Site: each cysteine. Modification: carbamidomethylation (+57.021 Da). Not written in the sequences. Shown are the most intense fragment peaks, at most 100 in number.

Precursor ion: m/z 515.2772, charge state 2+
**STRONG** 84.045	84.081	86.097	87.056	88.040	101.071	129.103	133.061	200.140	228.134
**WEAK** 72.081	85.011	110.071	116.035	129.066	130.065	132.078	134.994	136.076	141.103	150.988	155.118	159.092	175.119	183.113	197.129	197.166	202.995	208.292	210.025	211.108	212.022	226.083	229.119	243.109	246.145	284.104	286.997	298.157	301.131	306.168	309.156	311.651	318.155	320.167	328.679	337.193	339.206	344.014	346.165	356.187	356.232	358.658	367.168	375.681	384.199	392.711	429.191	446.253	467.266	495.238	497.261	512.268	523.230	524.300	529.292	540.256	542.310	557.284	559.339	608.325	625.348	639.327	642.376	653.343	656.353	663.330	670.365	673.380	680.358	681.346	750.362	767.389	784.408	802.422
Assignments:
Imm-Q-NH3	84.05
Imm-K-NH3	84.08
Imm-L/I	86.10
a1	87.06
Imm-Q	101.07
y1-NH3	116.04
y1	133.06
Imm-W	159.09
a2	200.14
b2-NH3	211.11
b2	228.13
y2-NH3	229.12
NQ internal	243.11
y2	246.15
WN internal	301.13
b5-NH3++	320.17
b5++	328.68
b3-NH3	339.21
b3	356.23
b6-NH3++	384.20
b6++	392.71
WNQ internal	429.19
b4-H2O	524.30
b4	542.31
KWNQ internal	557.28
b5-NH3	639.33
b5	656.35
b6-NH3	767.39
b6	784.41
y6	802.42
Top candidate: NIKWNQIN
Posterior probability: 98%
Lower-ranked matches: none
Molecular formula: C46H72N14O13 | Monoisotopic mass: 1028.5403 Da | Mass error: -0.5 ppm | Backbone bonds with an ion: 6 of 7 | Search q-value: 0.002 | Precursor neutral mass: 1028.540 Da | Order not shown by the fragments: N1-I2

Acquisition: The protease here was trypsin. Fragment spectra were generated by HCD and measured on Q Exactive HF.